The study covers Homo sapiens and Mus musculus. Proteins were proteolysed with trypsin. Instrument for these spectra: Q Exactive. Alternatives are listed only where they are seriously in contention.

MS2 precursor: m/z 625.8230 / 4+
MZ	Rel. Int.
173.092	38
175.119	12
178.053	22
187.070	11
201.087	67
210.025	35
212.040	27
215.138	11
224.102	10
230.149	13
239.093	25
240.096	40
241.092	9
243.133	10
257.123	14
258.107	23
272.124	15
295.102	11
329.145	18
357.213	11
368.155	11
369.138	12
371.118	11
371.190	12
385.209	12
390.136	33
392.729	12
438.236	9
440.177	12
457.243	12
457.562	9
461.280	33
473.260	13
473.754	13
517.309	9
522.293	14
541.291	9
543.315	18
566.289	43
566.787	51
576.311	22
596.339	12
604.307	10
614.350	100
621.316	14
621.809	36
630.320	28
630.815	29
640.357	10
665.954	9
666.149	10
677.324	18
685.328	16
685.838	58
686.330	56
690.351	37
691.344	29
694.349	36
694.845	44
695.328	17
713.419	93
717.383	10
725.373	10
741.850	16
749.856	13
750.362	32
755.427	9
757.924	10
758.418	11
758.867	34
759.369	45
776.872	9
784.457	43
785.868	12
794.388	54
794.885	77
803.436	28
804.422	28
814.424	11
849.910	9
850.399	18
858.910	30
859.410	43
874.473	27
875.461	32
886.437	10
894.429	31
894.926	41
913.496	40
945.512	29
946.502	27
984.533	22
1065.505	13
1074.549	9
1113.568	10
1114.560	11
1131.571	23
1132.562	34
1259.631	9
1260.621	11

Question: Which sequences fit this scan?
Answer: TKLEAAVAEAEQQGEAALNDARSK
P(correct): 99%

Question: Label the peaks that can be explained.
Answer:
- 173.092: EA-CO internal
- 187.070: GE internal
- 201.087: EA internal
- 215.138: LE-CO internal
- 230.149: b2
- 240.096: EQ-H2O internal
- 243.133: LE internal
- 257.123: QQ internal
- 258.107: EQ internal
- 272.124: EAA internal
- 329.145: AEQ internal
- 357.213: b7²⁺
- 371.190: EAAV internal
- 385.209: LEAA internal
- 392.729: b8²⁺
- 461.280: y4
- 473.260: y9²⁺
- 543.315: b5
- 566.289: y11²⁺
- 566.787: y11²⁺ M+1
- 576.311: y5
- 596.339: b6-H2O
- 614.350: b6
- 621.316: b12²⁺
- 621.809: y12-NH3²⁺
- 630.320: y12²⁺
- 685.838: y13-NH3²⁺
- 690.351: y6
- 694.349: y13²⁺
- 694.845: y13²⁺ M+1
- 713.419: b7
- 749.856: y14-H2O²⁺
- 750.362: y14-NH3²⁺
- 758.867: y14²⁺
- 759.369: y14²⁺ M+1
- 784.457: b8
- 785.868: y15-NH3²⁺
- 794.388: y15²⁺
- 794.885: y15²⁺ M+1
- 803.436: y7
- 849.910: y16-H2O²⁺
- 850.399: y16-NH3²⁺
- 858.910: y16²⁺
- 859.410: y16²⁺ M+1
- 874.473: y8
- 894.429: y17²⁺
- 894.926: y17²⁺ M+1
- 913.496: b9
- 945.512: y9
- 984.533: b10
- 1074.549: y10
- 1113.568: b11
- 1114.560: y11-NH3
- 1131.571: y11
- 1259.631: y12

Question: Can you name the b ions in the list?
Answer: b2, b5, b6, b7, b8, b9, b10, b11 and b12.

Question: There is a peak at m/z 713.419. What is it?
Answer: Ion: b7. m/z: 713.419. Corresponds to the first 7 residues (TKLEAAV), charge 1+.

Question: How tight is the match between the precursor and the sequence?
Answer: Calculated m/z 625.8214 implies an error of +2.6 ppm.

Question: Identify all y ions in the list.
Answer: y4, y5, y6, y7, y8, y9, y10, y11, y12, y13, y14, y15, y16 and y17.